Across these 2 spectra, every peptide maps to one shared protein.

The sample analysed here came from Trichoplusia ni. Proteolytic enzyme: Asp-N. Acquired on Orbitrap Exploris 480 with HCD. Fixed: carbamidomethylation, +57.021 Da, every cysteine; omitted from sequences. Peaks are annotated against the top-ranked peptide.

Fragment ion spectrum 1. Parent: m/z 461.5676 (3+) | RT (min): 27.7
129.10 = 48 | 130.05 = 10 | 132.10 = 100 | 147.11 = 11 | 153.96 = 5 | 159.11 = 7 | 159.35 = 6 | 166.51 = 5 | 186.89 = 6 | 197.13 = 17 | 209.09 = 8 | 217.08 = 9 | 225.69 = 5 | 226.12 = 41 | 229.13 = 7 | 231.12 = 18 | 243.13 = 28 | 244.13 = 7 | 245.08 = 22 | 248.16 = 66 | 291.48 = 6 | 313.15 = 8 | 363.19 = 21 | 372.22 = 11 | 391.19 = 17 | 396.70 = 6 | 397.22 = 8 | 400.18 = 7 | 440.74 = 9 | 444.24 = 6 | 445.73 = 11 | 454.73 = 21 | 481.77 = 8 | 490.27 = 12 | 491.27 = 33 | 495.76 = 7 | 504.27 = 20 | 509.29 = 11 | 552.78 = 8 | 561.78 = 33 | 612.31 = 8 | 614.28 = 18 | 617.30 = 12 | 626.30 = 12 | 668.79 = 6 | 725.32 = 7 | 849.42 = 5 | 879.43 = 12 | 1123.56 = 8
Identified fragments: 132.10: y1 | 244.13: b2 | 372.22: b3 | 509.29: b4 | 454.73: b8++ | 504.27: b9++ | 561.78: b10++ | 626.30: b11++ | 243.13: y2-H2O | 226.12: b2-H2O | 491.27: b4-H2O | 445.73: b8-H2O++ | 552.78: b10-H2O++ | 617.30: b11-H2O++ | 217.08: int DE-CO | 245.08: int DE | 313.15: int PQS | 400.18: int PQSS | 614.28: int PQSSVD
Ranking: {"DKKHPQSSVDEI": 0.99}

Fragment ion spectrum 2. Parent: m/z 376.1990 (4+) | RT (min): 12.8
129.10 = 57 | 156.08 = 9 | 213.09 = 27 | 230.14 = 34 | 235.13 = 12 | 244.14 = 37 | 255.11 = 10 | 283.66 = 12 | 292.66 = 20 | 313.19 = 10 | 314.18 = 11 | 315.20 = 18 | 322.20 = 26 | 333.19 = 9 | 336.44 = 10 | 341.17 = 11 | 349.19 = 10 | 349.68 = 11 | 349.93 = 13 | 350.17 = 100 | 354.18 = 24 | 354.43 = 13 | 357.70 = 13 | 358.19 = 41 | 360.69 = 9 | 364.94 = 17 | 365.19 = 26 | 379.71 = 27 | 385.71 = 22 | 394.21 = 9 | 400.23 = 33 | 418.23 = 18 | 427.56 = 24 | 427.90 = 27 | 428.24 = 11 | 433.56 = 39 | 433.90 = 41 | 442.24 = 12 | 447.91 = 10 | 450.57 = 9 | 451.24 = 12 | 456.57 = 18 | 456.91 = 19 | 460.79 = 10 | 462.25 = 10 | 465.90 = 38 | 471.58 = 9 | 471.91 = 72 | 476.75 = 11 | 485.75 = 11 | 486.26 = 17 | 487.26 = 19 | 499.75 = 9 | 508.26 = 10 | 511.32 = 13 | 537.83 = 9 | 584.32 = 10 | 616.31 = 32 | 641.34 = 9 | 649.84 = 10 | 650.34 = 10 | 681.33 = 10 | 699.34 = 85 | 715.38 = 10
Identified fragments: 508.26: y9++ | 400.23: b3 | 487.26: b4 | 244.14: b4++ | 584.32: b5 | 292.66: b5++ | 699.34: b6 | 350.17: b6++ | 649.84: b11++ | 433.56: b11+++ | 471.58: b12+++ | 499.75: y9-NH3++ | 255.11: b2-NH3 | 235.13: b4-H2O++ | 283.66: b5-H2O++ | 681.33: b6-H2O | 341.17: b6-H2O++ | 433.90: b11+++ M+1 | 650.34: b11++ M+1
Ranking: {"DRKSPDVKRESNA": 0.99}

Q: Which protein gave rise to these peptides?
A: Cyclin-T-like (LOC113504303, A0A7E5WQB7).

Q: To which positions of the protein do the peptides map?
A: DKKHPQSSVDEI (280-291), DRKSPDVKRESNA (636-648).

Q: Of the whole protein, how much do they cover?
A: The covered part amounts to 25 of 804 residues (3%).